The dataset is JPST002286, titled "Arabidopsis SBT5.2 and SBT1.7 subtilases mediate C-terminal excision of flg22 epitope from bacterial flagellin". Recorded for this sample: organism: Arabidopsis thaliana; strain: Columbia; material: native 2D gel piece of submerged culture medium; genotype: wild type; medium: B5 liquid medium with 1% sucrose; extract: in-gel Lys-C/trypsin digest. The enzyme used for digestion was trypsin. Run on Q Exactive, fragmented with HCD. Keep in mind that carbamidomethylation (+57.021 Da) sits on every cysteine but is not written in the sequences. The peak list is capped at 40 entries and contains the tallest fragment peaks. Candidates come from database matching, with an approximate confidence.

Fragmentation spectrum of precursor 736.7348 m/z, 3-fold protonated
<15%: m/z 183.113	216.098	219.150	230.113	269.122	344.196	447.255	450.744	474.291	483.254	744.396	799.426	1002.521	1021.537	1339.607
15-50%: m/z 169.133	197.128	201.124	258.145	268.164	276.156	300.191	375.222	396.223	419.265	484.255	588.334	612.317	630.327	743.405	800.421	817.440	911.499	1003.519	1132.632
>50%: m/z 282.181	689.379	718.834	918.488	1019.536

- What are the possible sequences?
  LSVFPVAQSFITTQTNVVEK
Assignment confidence: confident
Other candidates: nothing close

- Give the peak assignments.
  276.16 y2, 375.22 y3, 474.29 y4, 588.33 y5, 689.38 y6, 817.44 y7, 918.49 y8, 1019.54 y9, 1132.63 y10, 201.12 b2, 300.19 b3, 447.26 b4, 258.15 y2-H2O, 799.43 y7-H2O, 800.42 y7-NH3, 450.74 y8-H2O^2, 1002.52 y9-NH3, 183.11 b2-H2O, 282.18 b3-H2O, 911.50 b9-H2O, 419.27 a4, 169.13 int. PV-CO, 197.13 int. PV, 216.10 int. QS, 230.11 int. TQ, 268.16 int. PVA, 344.20 int. VFP, 396.22 int. PVAQ, 483.25 int. PVAQS, 630.33 int. PVAQSF, 1003.52 y9-NH3 13C

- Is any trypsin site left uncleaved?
  No.

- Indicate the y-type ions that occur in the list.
  y2, y3, y4, y5, y6, y7, y8, y9 and y10.

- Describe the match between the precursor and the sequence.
  The calculated m/z equals 736.7352; accordingly, the error equals -0.5 ppm.

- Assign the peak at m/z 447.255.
  The signal at m/z 447.255 is annotated b4: the first 4 residues (LSVF), charge 1+.